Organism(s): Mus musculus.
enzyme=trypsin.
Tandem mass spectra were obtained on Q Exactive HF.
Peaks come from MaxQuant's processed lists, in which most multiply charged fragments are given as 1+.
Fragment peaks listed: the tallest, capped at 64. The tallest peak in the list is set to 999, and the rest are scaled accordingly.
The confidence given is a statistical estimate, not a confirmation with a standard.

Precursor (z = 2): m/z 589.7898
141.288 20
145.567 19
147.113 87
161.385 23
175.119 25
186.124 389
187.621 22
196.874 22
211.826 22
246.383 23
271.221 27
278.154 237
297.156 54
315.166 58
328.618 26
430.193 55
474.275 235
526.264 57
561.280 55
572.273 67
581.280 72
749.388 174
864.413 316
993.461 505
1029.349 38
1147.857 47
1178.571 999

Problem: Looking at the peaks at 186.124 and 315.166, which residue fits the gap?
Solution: Here the gap is 129.042, a match for glutamate (E) with its residue mass of 129.043.

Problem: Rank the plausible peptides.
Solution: GKEDSSTPVMK
Estimated probability: 0.99
Other contenders: nothing close

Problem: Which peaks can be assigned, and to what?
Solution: precursor (1178.571); y(9) (993.461); b(2) (186.124); y(8) (864.413); y(2) (278.154); y(4) (474.275); y(7) (749.388); y(1) (147.113); precursor-NH3^2 (581.280); b(3) (315.166); y(10)^2 (561.280); b(4) (430.193); b(3)-H2O (297.156)

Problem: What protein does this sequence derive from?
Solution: DIS3-like exonuclease 2 (Dis3l2, Q8CI75), residues 199 to 209.

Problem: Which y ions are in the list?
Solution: y1, y2, y4, y7, y8, y9 and y10.

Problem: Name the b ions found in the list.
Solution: b2, b3 and b4.

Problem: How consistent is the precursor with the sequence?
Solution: The error is +0.1 ppm relative to the theoretical m/z of 589.7897.